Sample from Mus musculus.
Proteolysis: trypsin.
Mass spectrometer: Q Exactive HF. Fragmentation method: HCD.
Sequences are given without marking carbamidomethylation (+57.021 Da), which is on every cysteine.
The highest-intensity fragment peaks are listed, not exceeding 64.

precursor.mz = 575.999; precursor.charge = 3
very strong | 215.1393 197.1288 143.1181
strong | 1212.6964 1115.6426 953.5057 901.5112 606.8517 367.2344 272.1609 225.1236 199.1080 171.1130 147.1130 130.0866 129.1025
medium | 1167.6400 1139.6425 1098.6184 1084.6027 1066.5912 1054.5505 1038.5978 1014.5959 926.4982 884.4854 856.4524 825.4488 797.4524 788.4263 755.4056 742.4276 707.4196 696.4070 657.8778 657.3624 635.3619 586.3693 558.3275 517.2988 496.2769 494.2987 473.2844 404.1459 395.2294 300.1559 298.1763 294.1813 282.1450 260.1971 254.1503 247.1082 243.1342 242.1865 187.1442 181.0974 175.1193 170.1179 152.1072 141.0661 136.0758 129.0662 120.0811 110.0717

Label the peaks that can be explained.
  147.1130 y1
  260.1971 y2
  517.2988 y4
  788.4263 y6
  901.5112 y7
  1014.5959 y8
  1115.6426 y9
  558.3275 y9++
  1212.6964 y10
  606.8517 y10++
  742.4276 y13++
  243.1342 b2
  300.1559 b3
  129.1025 y1-H2O
  130.0866 y1-NH3
  242.1865 y2-H2O
  884.4854 y7-NH3
  1098.6184 y9-NH3
  225.1236 b2-H2O
  282.1450 b3-H2O
  395.2294 b4-H2O
  496.2769 b5-H2O
  215.1393 a2
  272.1609 a3
  143.1181 int(LG-CO)
  171.1130 int(LG)
  181.0974 int(TP-H2O)
  199.1080 int(TP)
  696.4070 int(PTIIRD)

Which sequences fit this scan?
ELGITPTIIRDEQLK (almost certain)